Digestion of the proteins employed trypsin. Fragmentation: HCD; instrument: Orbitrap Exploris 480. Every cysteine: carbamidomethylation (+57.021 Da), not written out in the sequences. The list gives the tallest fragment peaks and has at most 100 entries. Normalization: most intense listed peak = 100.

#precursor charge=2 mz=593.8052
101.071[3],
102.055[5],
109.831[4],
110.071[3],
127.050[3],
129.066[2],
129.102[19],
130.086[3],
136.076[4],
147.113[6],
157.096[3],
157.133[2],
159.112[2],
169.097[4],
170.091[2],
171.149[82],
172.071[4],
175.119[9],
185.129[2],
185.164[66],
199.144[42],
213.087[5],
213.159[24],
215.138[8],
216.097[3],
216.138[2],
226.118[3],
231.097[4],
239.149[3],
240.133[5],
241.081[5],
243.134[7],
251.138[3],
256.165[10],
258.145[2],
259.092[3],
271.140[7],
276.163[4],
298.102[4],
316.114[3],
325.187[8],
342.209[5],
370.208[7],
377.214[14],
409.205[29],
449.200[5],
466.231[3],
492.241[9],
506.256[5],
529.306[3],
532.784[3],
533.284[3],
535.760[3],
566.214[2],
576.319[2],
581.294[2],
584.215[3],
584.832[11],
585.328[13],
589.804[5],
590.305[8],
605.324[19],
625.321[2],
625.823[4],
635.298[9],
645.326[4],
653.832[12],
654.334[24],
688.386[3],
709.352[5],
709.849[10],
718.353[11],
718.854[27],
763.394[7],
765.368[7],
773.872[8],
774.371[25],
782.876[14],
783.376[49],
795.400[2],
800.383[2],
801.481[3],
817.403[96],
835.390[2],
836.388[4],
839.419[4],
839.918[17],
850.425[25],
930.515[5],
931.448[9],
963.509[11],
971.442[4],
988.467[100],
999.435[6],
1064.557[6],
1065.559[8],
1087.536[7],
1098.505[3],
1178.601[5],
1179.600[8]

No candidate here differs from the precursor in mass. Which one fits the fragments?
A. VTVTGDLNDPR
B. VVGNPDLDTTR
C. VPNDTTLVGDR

(B)

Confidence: 0.99
Assignments:
- internal VG-28, 129.102
- internal VG, 157.096
- a2, 171.149
- internal GN, 172.071
- y1, 175.119
- b2, 199.144
- internal PD, 213.087
- b3, 256.165
- internal VGN, 271.140
- y2, 276.163
- b4, 370.208
- y3, 377.214
- y7(2+), 409.205
- y8(2+), 466.231
- y4, 492.241
- y10-17(2+), 535.760
- y5, 605.324
- y7-17, 800.383
- y7, 817.403
- y8, 931.448
- y9-17, 971.442
- y9, 988.467
- y10, 1087.536
Probably co-isolated: VLEEGANTLSKEETTR (3+, m/z 592.97): b2 213.159, y4 506.256, y5 635.298, y6 763.394, y7 850.425, y8 963.509, y9 1064.557, y10 1178.601